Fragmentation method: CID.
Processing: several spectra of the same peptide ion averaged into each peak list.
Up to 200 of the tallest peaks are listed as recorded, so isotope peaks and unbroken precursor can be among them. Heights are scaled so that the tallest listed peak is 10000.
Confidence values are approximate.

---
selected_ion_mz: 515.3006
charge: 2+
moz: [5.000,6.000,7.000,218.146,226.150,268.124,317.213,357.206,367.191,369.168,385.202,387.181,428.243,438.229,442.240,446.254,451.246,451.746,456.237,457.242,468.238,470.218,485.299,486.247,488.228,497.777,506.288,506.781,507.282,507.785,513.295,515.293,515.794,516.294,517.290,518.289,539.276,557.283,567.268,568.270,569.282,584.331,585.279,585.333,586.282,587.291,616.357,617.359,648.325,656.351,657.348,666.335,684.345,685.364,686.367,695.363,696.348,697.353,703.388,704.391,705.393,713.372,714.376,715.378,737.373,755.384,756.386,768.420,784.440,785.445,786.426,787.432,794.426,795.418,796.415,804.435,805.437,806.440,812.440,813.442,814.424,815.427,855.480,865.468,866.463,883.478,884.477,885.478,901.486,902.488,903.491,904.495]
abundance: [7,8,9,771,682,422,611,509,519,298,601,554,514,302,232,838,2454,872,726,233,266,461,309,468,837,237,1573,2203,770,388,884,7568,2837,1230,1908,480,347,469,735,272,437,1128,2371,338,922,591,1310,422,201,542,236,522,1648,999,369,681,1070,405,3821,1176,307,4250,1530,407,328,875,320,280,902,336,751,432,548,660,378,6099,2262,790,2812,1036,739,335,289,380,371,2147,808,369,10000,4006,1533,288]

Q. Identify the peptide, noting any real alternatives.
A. KPTSVAEVAK
Estimated confidence: very strong
Other candidates: -

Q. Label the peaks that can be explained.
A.
218.146 y2
226.150 b2
317.213 y3
385.202 internal PTSV
387.181 internal SVAE
428.243 y4-H2O
442.240 b9++
446.254 y4
451.246 y9++
451.746 y9++ iso1
456.237 internal PTSVA
457.242 internal PTSVA iso1
485.299 a5
506.288 p-H2O++
506.781 p-NH3++
507.282 p-NH3++ iso1
507.785 p-NH3++ iso2
513.295 b5
515.293 p++
515.794 p++ iso1
516.294 p++ iso2
517.290 y5
518.289 y5 iso1
584.331 b6
585.279 internal PTSVAE
585.333 b6 iso1
586.282 internal PTSVAE iso1
587.291 internal PTSVAE iso2
616.357 y6
617.359 y6 iso1
695.363 b7-H2O
696.348 b7-NH3
697.353 b7-NH3 iso1
703.388 y7
704.391 y7 iso1
705.393 y7 iso2
713.372 b7
714.376 b7 iso1
715.378 b7 iso2
784.440 a8
785.445 a8 iso1
786.426 y8-H2O
787.432 y8-H2O iso1
794.426 b8-H2O
795.418 b8-NH3
796.415 b8-NH3 iso1
804.435 y8
805.437 y8 iso1
806.440 y8 iso2
812.440 b8
813.442 b8 iso1
855.480 a9
865.468 b9-H2O
866.463 b9-H2O iso1
883.478 b9
884.477 b9 iso1
885.478 b9 iso2
901.486 y9
902.488 y9 iso1
903.491 y9 iso2
904.495 y9 iso3